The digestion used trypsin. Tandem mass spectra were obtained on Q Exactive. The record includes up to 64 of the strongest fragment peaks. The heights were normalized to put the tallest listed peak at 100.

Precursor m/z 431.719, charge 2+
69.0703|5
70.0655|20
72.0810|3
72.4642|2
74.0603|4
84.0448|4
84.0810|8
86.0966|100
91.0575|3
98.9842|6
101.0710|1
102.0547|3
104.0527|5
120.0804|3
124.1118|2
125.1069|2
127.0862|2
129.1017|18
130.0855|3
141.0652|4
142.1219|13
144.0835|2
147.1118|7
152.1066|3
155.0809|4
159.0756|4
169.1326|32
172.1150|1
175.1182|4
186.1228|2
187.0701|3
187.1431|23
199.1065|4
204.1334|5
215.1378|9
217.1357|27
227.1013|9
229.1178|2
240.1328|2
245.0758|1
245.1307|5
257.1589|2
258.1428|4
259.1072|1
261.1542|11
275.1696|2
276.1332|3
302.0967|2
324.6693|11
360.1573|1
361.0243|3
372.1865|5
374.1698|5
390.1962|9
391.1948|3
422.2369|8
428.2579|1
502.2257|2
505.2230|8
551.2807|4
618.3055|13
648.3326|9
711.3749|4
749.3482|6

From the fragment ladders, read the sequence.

The precursor has m/z 431.719 and charge 2+, which gives a neutral mass of 861.423 Da.

y-ion ladder, read starting at the C-terminus, from H2O plus a proton (19.018):
y1 147.1118: +128.0940 = K
y2 204.1334: +57.0216 = G
y3 261.1542: +57.0208 = G
y4 390.1962: +129.0420 = E
y5 505.2230: +115.0268 = D
y6 618.3055: +113.0825 = L/I
y7 749.3482: +131.0427 = M
From the final y ion to the whole peptide (MH+): 113.08 = L/I

Match: IMLDEGGK, calculated mass 861.427 Da. Telling L from I takes more than these masses.

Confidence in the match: confident
What each peak is:
84.04  immonium E-H2O
84.08  immonium K-NH3
86.10  immonium L/I
102.05  immonium E
104.05  immonium M
129.10  y1-H2O
130.09  y1-NH3
147.11  y1
159.08  internal EG-CO
186.12  y2-H2O
187.07  internal EG
204.13  y2
217.14  a2
229.12  internal LD
245.08  internal DE
245.13  b2
261.15  y3
302.10  internal DEG
360.16  internal MLD
372.19  y4-H2O
390.20  y4
505.22  y5
618.31  y6
749.35  y7